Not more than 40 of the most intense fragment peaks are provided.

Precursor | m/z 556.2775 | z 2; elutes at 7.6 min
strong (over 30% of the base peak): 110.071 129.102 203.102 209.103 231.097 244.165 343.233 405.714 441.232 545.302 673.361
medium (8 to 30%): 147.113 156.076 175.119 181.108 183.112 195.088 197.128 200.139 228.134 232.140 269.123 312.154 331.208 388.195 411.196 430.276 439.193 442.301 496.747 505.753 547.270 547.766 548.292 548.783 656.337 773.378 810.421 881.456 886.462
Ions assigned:
mz,ion
110.071,Imm-H
175.119,y1
181.108,int(AH-28)
203.102,a2
209.103,int(AH)
231.097,b2
232.140,y2
331.208,y3
405.714,y7^2
411.196,a4
430.276,y4
439.193,b4
441.232,y8^2
496.747,y9-18^2
505.753,y9^2
545.302,y5
547.270,precursor-18^2
547.766,precursor-17^2
656.337,y6-17
673.361,y6
810.421,y7
881.456,y8
Proposed sequence: TEAHQDVVGR [high]
Modified residues: none; Elemental formula: C45H74N16O17; Error: -1.2 ppm; Intensity explained: 62%; Bond coverage: 9 of 9; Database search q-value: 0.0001; Taxon: Homo sapiens; Stretches of unproven order: none

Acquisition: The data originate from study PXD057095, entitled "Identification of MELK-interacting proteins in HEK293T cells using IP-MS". Sample from Homo sapiens. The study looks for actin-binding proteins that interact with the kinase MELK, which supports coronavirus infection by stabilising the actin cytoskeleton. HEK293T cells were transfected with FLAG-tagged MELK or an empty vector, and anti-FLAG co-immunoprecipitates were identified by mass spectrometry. Conditions of this sample: strain: HEK293T; material: cell lysate; extract: anti-FLAG immunoprecipitate, 3×FLAG peptide eluate; time: 48 h after transfection. The enzyme used for digestion was trypsin. Note that the data were acquired on Q Exactive HF with HCD fragmentation.